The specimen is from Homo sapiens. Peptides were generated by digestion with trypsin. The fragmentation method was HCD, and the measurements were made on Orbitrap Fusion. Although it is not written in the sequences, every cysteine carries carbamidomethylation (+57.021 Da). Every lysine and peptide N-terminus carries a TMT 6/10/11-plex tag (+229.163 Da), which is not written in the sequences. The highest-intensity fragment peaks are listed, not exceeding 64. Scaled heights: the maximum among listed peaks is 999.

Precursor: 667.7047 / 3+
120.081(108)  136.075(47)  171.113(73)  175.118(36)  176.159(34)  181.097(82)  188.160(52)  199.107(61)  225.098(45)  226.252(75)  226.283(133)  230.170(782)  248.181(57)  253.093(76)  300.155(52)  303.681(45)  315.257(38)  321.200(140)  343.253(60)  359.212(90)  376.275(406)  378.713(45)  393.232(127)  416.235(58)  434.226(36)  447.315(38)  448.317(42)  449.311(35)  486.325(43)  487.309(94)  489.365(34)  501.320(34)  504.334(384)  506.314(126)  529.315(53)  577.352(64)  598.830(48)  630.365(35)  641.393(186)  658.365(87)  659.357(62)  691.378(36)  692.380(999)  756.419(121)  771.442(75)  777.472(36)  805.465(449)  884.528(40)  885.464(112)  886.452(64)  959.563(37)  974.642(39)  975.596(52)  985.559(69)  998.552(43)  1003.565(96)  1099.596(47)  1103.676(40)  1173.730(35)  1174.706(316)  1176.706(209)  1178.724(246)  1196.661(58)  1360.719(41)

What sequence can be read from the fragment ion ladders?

From precursor m/z 667.7047 and charge 3+, the neutral mass comes to 2000.092 Da.

y series, C-terminal end first, starting from the mass of water plus a proton (19.018):
y1 376.275: +357.257 = K(+229.16)
y2 504.334: +128.059 = Q
y3 641.393: +137.059 = H
y4 756.419: +115.026 = D
y5 885.464: +129.045 = E
y6 998.552: +113.088 = L/I
y7 1099.596: +101.044 = T
y8 1196.661: +97.065 = P
Subtracting the last y ion from MH+: 804.44 = residues left unassigned

b ladder, starting at 1.007 for a proton, read from the N-terminus:
b1 393.232: +392.225 = Y with the terminal +229.16
b2 506.314: +113.082 = L/I
b3 577.352: +71.038 = A
b4 692.380: +115.028 = D
b5 805.465: +113.085 = L/I
b7 1003.565: +198.100 = maybe P + T; order not shown
b 1360.719: +357.154 = residues left unassigned
From: last b ion; to: whole peptide (MH+ - H2O); difference: 622.37 = residues left unassigned

The matching sequence is YLADLPTLEDHQK, which has a calculated mass of 2000.098 Da. The steps do not tell L from I, so the letters chosen there are not shown by the ladders.

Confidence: 99%
Marked peaks: 136.08 is Y immonium; 171.11 is int. PT-CO; 181.10 is int. PT-H2O; 199.11 is int. PT; 225.10 is int. DH-CO; 230.17 is whole tag; 253.09 is int. DH; 300.16 is int. LAD; 321.20 is y3²⁺; 376.28 is y1; 378.71 is y4²⁺; 393.23 is b1; 434.23 is y5-H2O²⁺; 486.33 is y2-H2O; 487.31 is y2-NH3; 504.33 is y2; 506.31 is b2; 577.35 is b3; 598.83 is y8²⁺; 641.39 is y3; 692.38 is b4; 756.42 is y4; 777.47 is a5; 805.47 is b5; 885.46 is y5; 985.56 is b7-H2O; 998.55 is y6; 1003.57 is b7; 1099.60 is y7; 1196.66 is y8; 1360.72 is b10